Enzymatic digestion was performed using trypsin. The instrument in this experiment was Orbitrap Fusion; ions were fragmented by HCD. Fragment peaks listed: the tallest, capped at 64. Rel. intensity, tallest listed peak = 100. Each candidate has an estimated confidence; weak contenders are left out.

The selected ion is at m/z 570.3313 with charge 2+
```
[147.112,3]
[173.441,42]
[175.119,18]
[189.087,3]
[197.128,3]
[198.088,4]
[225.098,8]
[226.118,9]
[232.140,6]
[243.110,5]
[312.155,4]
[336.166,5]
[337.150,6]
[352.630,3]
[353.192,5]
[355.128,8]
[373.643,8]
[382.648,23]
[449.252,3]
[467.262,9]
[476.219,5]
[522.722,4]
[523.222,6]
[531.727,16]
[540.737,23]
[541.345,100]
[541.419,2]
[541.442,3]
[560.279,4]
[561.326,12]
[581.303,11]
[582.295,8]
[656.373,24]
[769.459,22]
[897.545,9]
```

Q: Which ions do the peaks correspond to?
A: 175.119 = y1 +R, 232.140 = y2 +G, 541.345 = y5 +PVI, 656.373 = y6 +D, 769.459 = y7 +I, 897.545 = y8 +K, 243.110 = b2 +QN, 225.098 = b2-H2O, 353.192 = b3-H2O, 467.262 = b4-NH3, 581.303 = b5-H2O, 582.295 = b5-NH3, 561.326 = precursor-H2O++, 197.128 = PV internal, 312.155 = DPV internal

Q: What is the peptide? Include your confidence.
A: QNKIDPVIGR (secure)

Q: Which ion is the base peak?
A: The ion y5 accounts for m/z 541.345: the last 5 residues (PVIGR), charge 1+.

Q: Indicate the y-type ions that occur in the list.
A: y1, y2, y5, y6, y7 and y8.